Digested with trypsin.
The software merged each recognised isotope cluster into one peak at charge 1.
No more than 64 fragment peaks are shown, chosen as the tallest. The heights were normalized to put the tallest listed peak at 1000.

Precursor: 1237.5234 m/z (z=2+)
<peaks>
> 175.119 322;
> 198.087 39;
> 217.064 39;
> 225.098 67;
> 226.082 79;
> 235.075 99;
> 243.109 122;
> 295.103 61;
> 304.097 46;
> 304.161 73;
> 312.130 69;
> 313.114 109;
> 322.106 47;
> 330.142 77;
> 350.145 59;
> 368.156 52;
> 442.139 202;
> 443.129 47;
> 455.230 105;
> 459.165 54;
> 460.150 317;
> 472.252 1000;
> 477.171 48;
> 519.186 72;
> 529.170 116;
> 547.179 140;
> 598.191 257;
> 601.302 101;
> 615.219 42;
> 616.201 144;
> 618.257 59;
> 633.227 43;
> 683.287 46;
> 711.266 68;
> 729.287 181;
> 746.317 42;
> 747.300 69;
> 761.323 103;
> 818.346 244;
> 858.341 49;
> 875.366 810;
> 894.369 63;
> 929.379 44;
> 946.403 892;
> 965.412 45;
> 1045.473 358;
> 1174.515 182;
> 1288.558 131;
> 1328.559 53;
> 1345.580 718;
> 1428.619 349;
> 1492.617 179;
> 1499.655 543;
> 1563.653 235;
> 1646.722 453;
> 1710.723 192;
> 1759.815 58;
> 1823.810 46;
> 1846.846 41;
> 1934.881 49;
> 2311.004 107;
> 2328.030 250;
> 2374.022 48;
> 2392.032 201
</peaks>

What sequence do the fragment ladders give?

The uncharged mass of the precursor at m/z 1237.5234 (2+) is 2473.032 Da.

With water plus a proton (19.018) as the starting point, the y ladder from the C-terminus reads:
y1 175.119: +156.101 = R
y2 304.161: +129.042 = E
y4 472.252: +168.091 = possibly A + P
y6 761.323: +289.071 = possibly C(+57.02) + E
y7 818.346: +57.023 = G
y8 875.366: +57.020 = G
y9 946.403: +71.037 = A
y10 1045.473: +99.070 = V
y11 1174.515: +129.042 = E
y12 1288.558: +114.043 = N
y13 1345.580: +57.022 = G
y14 1492.617: +147.037 = M(+15.99)
y15 1563.653: +71.036 = A
y16 1710.723: +147.070 = F
y17 1823.810: +113.087 = L/I
From the final y ion to the full peptide (MH+): 650.23 = residues not identified by this step

The b ladder begins at 1.007 (a proton) and is read from the N-terminus:
b2 243.109: +242.102 = possibly N + Q
b3 330.142: +87.033 = S
b4 477.171: +147.029 = M(+15.99)

From b 477.171, y 1823.810 and the neutral mass: 174.07 = maybe S + S

That gives (242.102 Da)SM[Oxidation](174.07 Da)LFAM[Oxidation]GNEVAGG(289.071 Da)(168.091 Da)ER; these steps do not settle the rest. I and L are not distinguished.

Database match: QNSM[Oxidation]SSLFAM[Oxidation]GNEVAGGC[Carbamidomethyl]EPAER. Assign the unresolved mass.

- QN: calculated 242.102, observed 242.102
- SS: calculated 174.064, observed 174.07
- C[Carbamidomethyl]E: calculated 289.073, observed 289.071
- PA: calculated 168.090, observed 168.091
The peptide's calculated mass is 2473.031 Da.

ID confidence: almost certain, 99%
Assigned peaks: 175.12 (y(1)), 217.06 (int. SM[Oxidation]-H2O), 225.10 (b(2)-H2O), 226.08 (b(2)-NH3), 235.08 (int. SM[Oxidation]), 243.11 (b(2)), 304.10 (int. SM[Oxidation]S-H2O), 304.16 (y(2)), 312.13 (b(3)-H2O), 313.11 (b(3)-NH3), 322.11 (int. SM[Oxidation]S), 330.14 (b(3)), 455.23 (y(4)-NH3), 459.17 (b(4)-H2O), 460.15 (b(4)-NH3), 472.25 (y(4)), 477.17 (b(4)), 547.18 (b(5)-NH3), 633.23 (b(6)-H2O), 746.32 (b(7)-H2O), 747.30 (b(7)-NH3), 761.32 (y(6)), 818.35 (y(7)), 858.34 (y(8)-NH3), 875.37 (y(8)), 894.37 (b(8)-NH3), 929.38 (y(9)-NH3), 946.40 (y(9)), 965.41 (b(9)-NH3), 1045.47 (y(10)), 1174.52 (y(11)), 1288.56 (y(12)), 1328.56 (y(13)-NH3), 1345.58 (y(13)), 1428.62 (y(14)-CH4SO), 1492.62 (y(14)), 1499.66 (y(15)-CH4SO), 1563.65 (y(15)), 1646.72 (y(16)-CH4SO), 1710.72 (y(16)), 1759.82 (y(17)-CH4SO), 1823.81 (y(17)), 1846.85 (y(18)-CH4SO)